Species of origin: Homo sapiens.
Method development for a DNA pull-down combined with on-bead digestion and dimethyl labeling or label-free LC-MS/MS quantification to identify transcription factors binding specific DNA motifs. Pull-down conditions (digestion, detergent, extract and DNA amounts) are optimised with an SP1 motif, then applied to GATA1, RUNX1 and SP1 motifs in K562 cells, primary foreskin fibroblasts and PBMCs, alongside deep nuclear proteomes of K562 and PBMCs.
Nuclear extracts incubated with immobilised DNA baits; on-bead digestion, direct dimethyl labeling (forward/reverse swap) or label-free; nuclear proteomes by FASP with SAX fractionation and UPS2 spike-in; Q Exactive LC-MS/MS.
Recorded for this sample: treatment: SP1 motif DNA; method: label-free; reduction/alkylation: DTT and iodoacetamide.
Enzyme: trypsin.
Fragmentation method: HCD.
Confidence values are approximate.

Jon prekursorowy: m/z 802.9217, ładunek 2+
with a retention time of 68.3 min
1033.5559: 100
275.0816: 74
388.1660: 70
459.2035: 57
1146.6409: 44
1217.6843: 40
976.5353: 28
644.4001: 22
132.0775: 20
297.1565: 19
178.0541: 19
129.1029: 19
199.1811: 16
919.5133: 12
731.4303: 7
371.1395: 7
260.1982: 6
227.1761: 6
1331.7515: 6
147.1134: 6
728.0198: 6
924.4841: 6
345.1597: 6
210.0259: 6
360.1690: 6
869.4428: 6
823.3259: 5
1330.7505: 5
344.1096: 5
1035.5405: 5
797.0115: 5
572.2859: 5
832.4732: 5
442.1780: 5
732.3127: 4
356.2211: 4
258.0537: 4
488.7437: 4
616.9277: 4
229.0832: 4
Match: NC[Carbamidomethyl]LALGGSTSPTSVIK
Posterior probability: 99%
Precursor error: +3.0 ppm
Order not fixed by the main ion series: N1-C2, P11-V14
Annotation: 129.1029 = y1-H2O, 147.1134 = y1, 258.0537 = b2-NH3, 260.1982 = y2, 275.0816 = b2, 345.1597 = internal C[Carbamidomethyl]LA, 360.1690 = a3, 371.1395 = b3-NH3, 388.1660 = b3, 442.1780 = b4-NH3, 459.2035 = b4, 572.2859 = b5, 644.4001 = y6, 731.4303 = y7, 832.4732 = y8, 919.5133 = y9, 976.5353 = y10, 1033.5559 = y11, 1146.6409 = y12, 1217.6843 = y13, 1330.7505 = y14, 1331.7515 = y14 M+1